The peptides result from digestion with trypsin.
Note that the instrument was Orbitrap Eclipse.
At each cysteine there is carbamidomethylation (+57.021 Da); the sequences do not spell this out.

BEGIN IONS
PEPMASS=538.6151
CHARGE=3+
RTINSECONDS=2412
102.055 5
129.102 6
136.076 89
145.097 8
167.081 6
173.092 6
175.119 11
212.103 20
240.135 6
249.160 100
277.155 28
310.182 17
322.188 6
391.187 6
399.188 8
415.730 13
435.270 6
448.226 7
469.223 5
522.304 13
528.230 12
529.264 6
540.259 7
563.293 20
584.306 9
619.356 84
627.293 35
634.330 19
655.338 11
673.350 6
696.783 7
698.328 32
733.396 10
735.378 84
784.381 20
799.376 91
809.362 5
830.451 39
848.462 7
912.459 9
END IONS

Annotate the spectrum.
175.119: y1
322.188: y2
435.270: y3
522.304: y4
619.356: y5
310.182: y5++
733.396: y6
830.451: y7
415.730: y7++
584.306: b5
655.338: b6
784.381: b7
240.135: b2-NH3
399.188: int(PTEA)
528.230: int(PTEAE)
102.055: imm(E)

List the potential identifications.
KQPTEAEPNPSLFR (0.99)
Probably co-isolated: YLTASAM(ox)FR [z=2] - b2 277.155, y3 469.223, y4 540.259, y5 627.293, y6 698.328, y7 799.376, y8 912.459